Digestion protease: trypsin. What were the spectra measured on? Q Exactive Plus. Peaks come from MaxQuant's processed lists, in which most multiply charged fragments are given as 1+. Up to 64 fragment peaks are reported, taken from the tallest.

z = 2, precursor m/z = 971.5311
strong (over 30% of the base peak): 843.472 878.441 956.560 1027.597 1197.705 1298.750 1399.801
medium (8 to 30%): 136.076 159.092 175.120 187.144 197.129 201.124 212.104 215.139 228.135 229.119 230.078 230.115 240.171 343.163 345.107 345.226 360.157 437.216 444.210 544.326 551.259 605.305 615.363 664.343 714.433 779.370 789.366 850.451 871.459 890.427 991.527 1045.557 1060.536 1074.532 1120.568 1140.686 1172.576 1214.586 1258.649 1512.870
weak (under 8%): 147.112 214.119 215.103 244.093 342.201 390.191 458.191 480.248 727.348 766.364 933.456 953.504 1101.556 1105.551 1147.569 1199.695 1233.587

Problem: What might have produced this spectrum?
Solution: GAVDSLTTGLALEVAAQGIR
Confidence in the match: high, 99%

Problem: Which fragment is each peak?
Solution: 1399.801 -> y14 | 1027.597 -> y10 | 1197.705 -> y12 | 1298.750 -> y13 | 956.560 -> y9 | 843.472 -> y8 | 175.120 -> y1 | 615.363 -> y6 | 1140.686 -> y11 | 714.433 -> y7 | 544.326 -> y5 | 343.163 -> b4 | 1512.870 -> y15 | 228.135 -> b3 | 197.129 -> internal LT-H2O | 187.144 -> internal LT-CO | 201.124 -> internal SL | 215.139 -> internal LT | 345.226 -> y3 | 229.119 -> internal EV | 215.103 -> internal VD

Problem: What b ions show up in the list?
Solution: b3 and b4.